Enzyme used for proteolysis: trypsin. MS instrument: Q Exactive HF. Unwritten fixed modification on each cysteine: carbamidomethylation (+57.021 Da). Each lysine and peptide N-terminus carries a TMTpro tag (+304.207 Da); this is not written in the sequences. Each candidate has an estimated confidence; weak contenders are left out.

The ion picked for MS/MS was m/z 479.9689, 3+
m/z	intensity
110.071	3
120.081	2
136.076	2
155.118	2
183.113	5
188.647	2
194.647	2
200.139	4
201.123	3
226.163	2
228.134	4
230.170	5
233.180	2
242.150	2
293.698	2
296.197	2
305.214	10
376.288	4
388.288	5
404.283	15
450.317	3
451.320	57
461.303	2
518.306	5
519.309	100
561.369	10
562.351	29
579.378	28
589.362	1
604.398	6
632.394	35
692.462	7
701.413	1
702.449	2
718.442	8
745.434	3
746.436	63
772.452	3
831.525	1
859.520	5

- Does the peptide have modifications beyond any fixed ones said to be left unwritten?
  No modifications to list.

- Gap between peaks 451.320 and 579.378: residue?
  Gap 128.058: glutamine (Q), residue mass 128.059.

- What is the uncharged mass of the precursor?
  First m/z − 1.00728, then × 3: 1436.885 Da.

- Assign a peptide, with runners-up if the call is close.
  VDINLQK
Chance of being right: 0.99
Runners-up: none found

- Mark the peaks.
  200.139: int(IN-CO), 226.163: y1^2, 228.134: int(IN), 242.150: int(LQ), 305.214: tag ion, 376.288: a1, 404.283: b1, 451.320: y1, 519.309: b2, 561.369: y2-H2O, 562.351: y2-NH3, 579.378: y2, 604.398: a3, 632.394: b3, 692.462: y3, 718.442: a4, 746.436: b4, 831.525: a5, 859.520: b5

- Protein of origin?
  Metabotropic glycine receptor (Gpr158, D4A6L0), residues 306 to 312; the same sequence is also encoded elsewhere (other genes: 1).

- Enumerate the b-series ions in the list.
  b1, b2, b3, b4 and b5.

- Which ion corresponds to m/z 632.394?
  You are looking at b3 at m/z 632.394, which corresponds to the first 3 residues (VDI), charge 1+.